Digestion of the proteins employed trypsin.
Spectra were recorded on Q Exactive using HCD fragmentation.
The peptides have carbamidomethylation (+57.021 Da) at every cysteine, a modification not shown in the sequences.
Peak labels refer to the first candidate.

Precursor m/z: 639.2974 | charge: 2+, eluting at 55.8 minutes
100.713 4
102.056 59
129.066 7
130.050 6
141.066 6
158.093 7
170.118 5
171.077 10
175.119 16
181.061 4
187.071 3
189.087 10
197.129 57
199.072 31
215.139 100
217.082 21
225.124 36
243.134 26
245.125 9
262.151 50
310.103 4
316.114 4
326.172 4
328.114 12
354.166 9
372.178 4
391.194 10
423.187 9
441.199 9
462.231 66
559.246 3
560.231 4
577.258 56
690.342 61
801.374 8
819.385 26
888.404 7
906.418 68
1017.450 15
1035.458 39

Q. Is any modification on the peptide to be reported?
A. No modifications to list.

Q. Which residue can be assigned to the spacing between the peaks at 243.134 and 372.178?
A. The distance between the peaks is 129.044, which fits the residue mass of glutamate (E), 129.043.

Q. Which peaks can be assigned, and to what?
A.
y1	175.119
y2	262.151
y3	391.194
y4	462.231
y5	577.258
y6	690.342
y7	819.385
y8	906.418
y9	1035.458
b2	243.134
b3	372.178
y1-NH3	158.093
y2-NH3	245.125
y5-H2O	559.246
y5-NH3	560.231
y7-H2O	801.374
y8-H2O	888.404
y9-H2O	1017.450
b2-H2O	225.124
b3-H2O	354.166
b4-H2O	441.199
a1	102.056
a2	215.139
internal DA	187.071
internal ES-CO	189.087
internal ES-H2O	199.072
internal ES	217.082
internal DAE	316.114

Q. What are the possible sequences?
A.
- ELESELDAESR (confidence 99%)

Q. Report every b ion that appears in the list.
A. b2 and b3.

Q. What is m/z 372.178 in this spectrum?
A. Ion: b3. m/z: 372.178. Corresponds to the first 3 residues (ELE), charge 1+.

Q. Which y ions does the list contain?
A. y1, y2, y3, y4, y5, y6, y7, y8 and y9.